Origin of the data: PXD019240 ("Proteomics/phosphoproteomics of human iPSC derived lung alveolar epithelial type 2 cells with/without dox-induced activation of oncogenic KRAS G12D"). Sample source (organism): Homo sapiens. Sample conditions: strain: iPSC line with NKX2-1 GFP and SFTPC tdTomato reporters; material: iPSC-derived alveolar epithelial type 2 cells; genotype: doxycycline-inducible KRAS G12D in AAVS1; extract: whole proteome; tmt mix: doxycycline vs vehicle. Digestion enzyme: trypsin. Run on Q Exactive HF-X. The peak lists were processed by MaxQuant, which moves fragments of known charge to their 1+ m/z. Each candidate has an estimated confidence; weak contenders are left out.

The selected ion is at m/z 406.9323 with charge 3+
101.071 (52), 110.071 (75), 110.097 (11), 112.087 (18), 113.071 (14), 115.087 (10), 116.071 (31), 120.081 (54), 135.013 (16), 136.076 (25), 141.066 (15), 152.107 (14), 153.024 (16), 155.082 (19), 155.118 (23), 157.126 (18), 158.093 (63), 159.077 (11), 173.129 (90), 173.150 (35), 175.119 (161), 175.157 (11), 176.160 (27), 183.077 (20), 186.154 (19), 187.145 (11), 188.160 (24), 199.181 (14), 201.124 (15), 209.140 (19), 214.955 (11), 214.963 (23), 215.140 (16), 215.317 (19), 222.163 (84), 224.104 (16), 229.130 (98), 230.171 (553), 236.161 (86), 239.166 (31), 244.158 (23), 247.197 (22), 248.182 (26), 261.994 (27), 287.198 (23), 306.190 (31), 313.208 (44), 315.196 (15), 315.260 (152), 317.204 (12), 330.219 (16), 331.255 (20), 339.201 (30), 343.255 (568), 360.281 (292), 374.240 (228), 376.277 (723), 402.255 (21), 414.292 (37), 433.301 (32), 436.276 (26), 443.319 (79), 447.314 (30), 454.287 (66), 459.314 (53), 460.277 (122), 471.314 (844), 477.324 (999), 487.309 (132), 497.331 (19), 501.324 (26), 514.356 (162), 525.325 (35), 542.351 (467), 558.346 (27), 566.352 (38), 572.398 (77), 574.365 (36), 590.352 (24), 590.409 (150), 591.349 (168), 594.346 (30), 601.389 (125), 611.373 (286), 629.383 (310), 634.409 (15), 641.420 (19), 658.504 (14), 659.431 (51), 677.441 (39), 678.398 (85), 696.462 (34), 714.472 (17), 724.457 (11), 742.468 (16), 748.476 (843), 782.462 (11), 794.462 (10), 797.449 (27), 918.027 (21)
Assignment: (+229.16)-LQASLTK(+229.16), probability 98%
Modifications: a TMT 6/10/11-plex tag on the N-terminus and a TMT 6/10/11-plex tag on K7
Chemical formula: C49[13C]8H101N11[15N]2O15
Theoretical neutral mass: 1217.7749 Da
Share of listed intensity explained: 71%
Bonds covered: 6 of 6
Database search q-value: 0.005
Neutral mass: 1217.775 Da
What each peak is:
101.071: imm Q
141.066: internal-AS-H2O
159.077: internal-AS
173.129: internal-SL-CO
187.145: internal-LT-CO
201.124: internal-SL
215.140: internal-LT
230.171: intact tag
239.166: y2++
287.198: y3-NH3++
315.260: a1+
330.219: y4-H2O++
343.255: b1+
376.277: y1+
443.319: a2+
454.287: b2-NH3+
459.314: y2-H2O+
471.314: b2+
477.324: y2+
514.356: a3+
525.325: b3-NH3+
542.351: b3+
572.398: y3-H2O+
590.409: y3+
601.389: a4+
611.373: b4-H2O+
629.383: b4+
659.431: y4-H2O+
677.441: y4+
714.472: a5+
724.457: b5-H2O+
742.468: b5+
748.476: y5+